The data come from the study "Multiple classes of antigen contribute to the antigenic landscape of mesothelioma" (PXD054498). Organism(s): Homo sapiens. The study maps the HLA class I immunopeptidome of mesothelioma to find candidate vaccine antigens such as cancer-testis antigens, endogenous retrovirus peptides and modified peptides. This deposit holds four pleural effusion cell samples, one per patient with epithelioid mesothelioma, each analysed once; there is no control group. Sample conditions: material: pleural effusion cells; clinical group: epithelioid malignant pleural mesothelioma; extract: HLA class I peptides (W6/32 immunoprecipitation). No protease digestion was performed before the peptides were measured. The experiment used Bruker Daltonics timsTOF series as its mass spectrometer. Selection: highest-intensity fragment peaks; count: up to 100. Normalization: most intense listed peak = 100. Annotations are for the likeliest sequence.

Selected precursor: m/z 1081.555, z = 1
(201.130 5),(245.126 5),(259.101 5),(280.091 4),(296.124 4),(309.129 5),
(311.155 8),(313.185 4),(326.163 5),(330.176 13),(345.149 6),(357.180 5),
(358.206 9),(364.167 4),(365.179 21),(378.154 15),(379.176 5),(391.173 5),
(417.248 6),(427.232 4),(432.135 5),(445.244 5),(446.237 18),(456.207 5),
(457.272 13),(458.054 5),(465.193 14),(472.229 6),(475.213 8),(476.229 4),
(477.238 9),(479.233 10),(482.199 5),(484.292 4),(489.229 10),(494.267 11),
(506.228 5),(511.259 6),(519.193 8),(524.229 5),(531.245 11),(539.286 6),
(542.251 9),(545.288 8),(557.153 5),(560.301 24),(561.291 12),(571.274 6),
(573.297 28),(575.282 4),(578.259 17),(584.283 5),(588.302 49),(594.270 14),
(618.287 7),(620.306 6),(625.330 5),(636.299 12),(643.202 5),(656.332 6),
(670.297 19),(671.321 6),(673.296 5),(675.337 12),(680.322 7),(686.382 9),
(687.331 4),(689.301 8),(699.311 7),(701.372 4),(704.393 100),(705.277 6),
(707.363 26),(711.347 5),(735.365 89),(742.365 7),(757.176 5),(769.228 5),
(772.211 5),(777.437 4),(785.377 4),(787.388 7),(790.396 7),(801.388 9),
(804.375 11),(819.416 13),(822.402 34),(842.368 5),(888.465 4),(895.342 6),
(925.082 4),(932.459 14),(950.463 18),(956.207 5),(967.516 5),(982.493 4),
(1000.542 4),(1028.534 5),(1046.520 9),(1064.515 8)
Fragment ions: 494.267 = y4+ | 704.393 = y6+ | 819.416 = y7+ | 982.493 = y8+ | 378.154 = b3+ | 475.213 = b4+ | 588.302 = b5+ | 735.365 = b6+ | 822.402 = b7+ | 950.463 = b8+ | 477.238 = y4-NH3+ | 686.382 = y6-H2O+ | 801.388 = y7-H2O+ | 804.375 = b7-H2O+ | 932.459 = b8-H2O+ | 560.301 = a5+ | 707.363 = a6+ | 1064.515 = precursor-NH3+ | 358.206 = PLF internal | 445.244 = PLFS internal | 489.229 = YDPL internal | 573.297 = PLFSQ internal
Proposed sequence: VYDPLFSQL - very strong
Chemical formula: C52H76N10O15
Calculated monoisotopic mass: 1080.5492 Da
Intensity explained: 48%
Taxon: Homo sapiens